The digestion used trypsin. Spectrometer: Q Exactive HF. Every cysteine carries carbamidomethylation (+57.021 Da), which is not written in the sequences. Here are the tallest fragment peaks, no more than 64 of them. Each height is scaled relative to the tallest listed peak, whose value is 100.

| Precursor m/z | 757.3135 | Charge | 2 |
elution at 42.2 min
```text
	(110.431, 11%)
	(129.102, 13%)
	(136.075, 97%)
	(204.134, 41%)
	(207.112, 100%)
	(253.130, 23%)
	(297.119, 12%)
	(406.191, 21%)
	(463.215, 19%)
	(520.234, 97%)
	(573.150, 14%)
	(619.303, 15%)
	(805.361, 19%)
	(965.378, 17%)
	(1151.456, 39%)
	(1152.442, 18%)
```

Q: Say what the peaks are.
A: 129.102 [y1-H2O], 136.075 [immonium Y], 204.134 [y2], 207.112 [a2], 406.191 [y4], 463.215 [y5], 520.234 [y6], 619.303 [y7], 805.361 [y9], 1151.456 [y12]

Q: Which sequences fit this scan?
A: AYQGECDAVGGSDGK
Estimated probability: 0.99

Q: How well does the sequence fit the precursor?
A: The m/z should be 757.3148 in theory, so the error is -1.7 ppm.

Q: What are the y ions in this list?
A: y2, y4, y5, y6, y7, y9 and y12.

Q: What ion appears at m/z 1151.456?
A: m/z 1151.456 represents y12, namely the last 12 residues (GECDAVGGSDGK), charge 1+.

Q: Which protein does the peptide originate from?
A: Ferredoxin-like protein (LOC100305941, I1JU13), residues 69 to 83 (not unique: other genes encoding it, 3).